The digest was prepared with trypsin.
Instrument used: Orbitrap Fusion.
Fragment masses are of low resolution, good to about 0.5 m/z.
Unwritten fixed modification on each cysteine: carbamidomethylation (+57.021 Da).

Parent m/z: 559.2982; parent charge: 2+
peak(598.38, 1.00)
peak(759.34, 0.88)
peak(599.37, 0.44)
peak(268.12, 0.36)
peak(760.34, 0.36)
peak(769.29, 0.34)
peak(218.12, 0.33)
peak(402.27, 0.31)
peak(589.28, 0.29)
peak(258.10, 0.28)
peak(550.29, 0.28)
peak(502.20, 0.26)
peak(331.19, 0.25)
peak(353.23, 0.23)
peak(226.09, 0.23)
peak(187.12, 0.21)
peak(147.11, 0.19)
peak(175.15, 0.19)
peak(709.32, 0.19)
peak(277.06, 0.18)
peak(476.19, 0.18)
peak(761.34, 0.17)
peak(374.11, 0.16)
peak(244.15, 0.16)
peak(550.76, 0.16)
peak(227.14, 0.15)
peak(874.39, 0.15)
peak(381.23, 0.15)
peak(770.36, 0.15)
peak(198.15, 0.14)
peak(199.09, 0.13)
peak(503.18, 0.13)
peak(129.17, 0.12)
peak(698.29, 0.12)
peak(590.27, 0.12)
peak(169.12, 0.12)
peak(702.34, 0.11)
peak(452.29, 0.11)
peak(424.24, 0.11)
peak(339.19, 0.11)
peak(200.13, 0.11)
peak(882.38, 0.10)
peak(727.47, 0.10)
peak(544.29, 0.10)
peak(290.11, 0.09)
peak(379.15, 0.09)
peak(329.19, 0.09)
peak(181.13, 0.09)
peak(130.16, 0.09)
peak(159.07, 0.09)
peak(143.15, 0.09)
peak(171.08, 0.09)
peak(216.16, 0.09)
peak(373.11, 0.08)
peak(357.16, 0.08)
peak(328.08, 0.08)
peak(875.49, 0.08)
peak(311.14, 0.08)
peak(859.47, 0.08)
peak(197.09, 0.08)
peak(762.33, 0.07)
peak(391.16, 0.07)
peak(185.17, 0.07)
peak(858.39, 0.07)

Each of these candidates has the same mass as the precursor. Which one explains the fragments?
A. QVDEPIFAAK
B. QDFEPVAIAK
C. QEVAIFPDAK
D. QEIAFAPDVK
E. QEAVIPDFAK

B; QDFEPVAIAK. b and y ions matched: 2 for A, 9 for B, 6 for C, 4 for D and 4 for E.

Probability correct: 99%
Fragment matches:
m/z 598.38: y6
m/z 599.37: y6 isotope
m/z 769.29: b7-H2O
m/z 218.12: y2
m/z 402.27: y4
m/z 589.28: a5
m/z 550.29: prec-H2O^2
m/z 502.20: b4-H2O
m/z 331.19: y3
m/z 226.09: b2-H2O
m/z 147.11: y1
m/z 374.11: b3-NH3
m/z 244.15: b2
m/z 874.39: y8
m/z 698.29: b6-H2O
m/z 882.38: b8-H2O
m/z 727.47: y7
m/z 216.16: a2
m/z 373.11: b3-H2O
m/z 875.49: y8 isotope
m/z 391.16: b3